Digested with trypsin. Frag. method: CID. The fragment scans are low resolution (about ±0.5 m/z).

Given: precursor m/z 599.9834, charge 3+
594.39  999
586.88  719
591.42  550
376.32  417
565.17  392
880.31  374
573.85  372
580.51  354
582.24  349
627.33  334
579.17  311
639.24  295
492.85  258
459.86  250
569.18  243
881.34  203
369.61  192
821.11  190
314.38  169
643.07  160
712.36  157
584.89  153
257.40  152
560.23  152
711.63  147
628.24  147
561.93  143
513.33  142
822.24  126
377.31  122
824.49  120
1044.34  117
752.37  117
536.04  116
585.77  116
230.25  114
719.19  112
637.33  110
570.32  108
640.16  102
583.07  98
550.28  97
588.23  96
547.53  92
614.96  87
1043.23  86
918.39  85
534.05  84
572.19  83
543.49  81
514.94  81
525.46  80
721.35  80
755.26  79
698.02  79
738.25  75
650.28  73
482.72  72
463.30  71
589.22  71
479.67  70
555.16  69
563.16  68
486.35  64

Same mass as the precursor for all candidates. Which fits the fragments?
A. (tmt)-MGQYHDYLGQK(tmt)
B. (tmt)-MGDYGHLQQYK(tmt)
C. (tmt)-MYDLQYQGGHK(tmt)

Selected: C, (tmt)-MYDLQYQGGHK(tmt). Matched b and y fragment ions: 5 for A, 3 for B and 16 for C.

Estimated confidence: 99%
Peak identities: y1 (376.32), b5 (880.31), y8++ (580.51), y4 (627.33), b3 (639.24), y6++ (459.86), b5 isotope (881.34), y4++ (314.38), y2++ (257.40), y4 isotope (628.24), y2 (513.33), y1 isotope (377.31), b4 (752.37), y10++ (719.19), b3 isotope (640.16), b8++ (614.96), y6 (918.39), y5 (755.26)